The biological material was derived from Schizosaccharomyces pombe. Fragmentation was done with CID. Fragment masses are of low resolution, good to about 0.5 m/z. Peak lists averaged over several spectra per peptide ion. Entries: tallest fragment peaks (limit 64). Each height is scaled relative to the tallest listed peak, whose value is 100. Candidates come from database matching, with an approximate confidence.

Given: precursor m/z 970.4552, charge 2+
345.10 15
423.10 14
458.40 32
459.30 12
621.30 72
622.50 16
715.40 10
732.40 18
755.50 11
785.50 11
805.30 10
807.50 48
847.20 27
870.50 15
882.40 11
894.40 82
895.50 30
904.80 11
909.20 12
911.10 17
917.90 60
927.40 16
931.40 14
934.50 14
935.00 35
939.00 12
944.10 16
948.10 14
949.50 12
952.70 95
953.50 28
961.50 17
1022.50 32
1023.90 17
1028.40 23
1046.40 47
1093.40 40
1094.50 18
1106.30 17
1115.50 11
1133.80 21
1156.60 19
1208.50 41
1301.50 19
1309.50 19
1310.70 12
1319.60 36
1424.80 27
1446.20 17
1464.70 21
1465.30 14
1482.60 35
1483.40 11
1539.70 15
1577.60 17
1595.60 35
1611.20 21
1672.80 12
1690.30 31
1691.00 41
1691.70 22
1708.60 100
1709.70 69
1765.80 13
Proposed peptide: SLEADDTDAQSWYLIGR
Confidence: 99%
Modifications: none
Molecular formula: C84H126N22O31
Cleavages seen: 14 of 16
Protein match: General transcriptional corepressor ssn6 (ssn6, O60184)
Position in protein: 576-592
Fragment matches: {"y3 +IGR": 345.10, "y4 +L": 458.40, "y5 +Y": 621.30, "y6 +W": 807.50, "y7 +S": 894.40, "y8 +Q": 1022.50, "y9 +A": 1093.40, "y10 +D": 1208.50, "y11 +T": 1309.50, "y12 +D": 1424.80, "y13 +D": 1539.70, "y15^2 +EA": 870.50, "b7": 732.40, "b8 +D": 847.20, "b10 +AQ": 1046.40, "b12 +SW": 1319.60, "b13 +Y": 1482.60, "b14 +L": 1595.60, "b15 +I": 1708.60, "b16 +G": 1765.80, "b10-18": 1028.40, "b11-18": 1115.50, "b12-18": 1301.50, "b14-18": 1577.60, "b15-17": 1691.70, "precursor-18^2": 961.50, "y4+i": 459.30, "y7+i": 895.50, "y9+i": 1094.50, "y11+i": 1310.70, "b13+i": 1483.40, "b15+i": 1709.70}